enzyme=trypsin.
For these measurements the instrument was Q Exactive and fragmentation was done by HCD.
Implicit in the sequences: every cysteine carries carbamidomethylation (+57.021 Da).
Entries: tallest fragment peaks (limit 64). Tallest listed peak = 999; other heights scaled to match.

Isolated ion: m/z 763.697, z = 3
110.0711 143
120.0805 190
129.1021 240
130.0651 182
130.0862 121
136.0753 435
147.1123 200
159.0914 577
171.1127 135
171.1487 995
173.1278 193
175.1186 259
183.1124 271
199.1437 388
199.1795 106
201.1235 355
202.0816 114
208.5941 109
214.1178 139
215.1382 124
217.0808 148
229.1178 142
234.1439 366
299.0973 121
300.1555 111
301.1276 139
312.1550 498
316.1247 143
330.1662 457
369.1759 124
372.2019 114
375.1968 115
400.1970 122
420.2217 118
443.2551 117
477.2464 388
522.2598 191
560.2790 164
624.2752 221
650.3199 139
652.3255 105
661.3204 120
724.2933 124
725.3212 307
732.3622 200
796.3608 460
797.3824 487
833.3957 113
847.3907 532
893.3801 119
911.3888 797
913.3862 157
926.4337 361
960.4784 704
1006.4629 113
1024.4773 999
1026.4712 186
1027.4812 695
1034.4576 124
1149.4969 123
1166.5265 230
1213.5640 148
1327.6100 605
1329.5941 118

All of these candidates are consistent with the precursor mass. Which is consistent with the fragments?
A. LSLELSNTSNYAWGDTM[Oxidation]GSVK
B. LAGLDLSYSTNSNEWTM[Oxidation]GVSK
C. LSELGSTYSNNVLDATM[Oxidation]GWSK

Option C: LSELGSTYSNNVLDATM[Oxidation]GWSK.

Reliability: near certain, 99%
Explained peaks:
147.1123  y1
234.1439  y2
420.2217  y3
477.2464  y4
624.2752  y5
725.3212  y6
796.3608  y7
911.3888  y8
1024.4773  y9
201.1235  b2
330.1662  b3
443.2551  b4
1166.5265  b11
129.1021  y1-H2O
130.0862  y1-NH3
560.2790  y5-CH4SO
732.3622  y7-CH4SO
847.3907  y8-CH4SO
893.3801  y8-H2O
960.4784  y9-CH4SO
1006.4629  y9-H2O
183.1124  b2-H2O
312.1550  b3-H2O
833.3957  b8-H2O
1149.4969  b11-NH3
173.1278  a2
171.1127  internal-LG
202.0816  internal-SN
214.1178  internal-NV
217.0808  internal-SE
229.1178  internal-LD
300.1555  internal-ELG
316.1247  internal-SNN
136.0753  immonium Y
159.0914  immonium W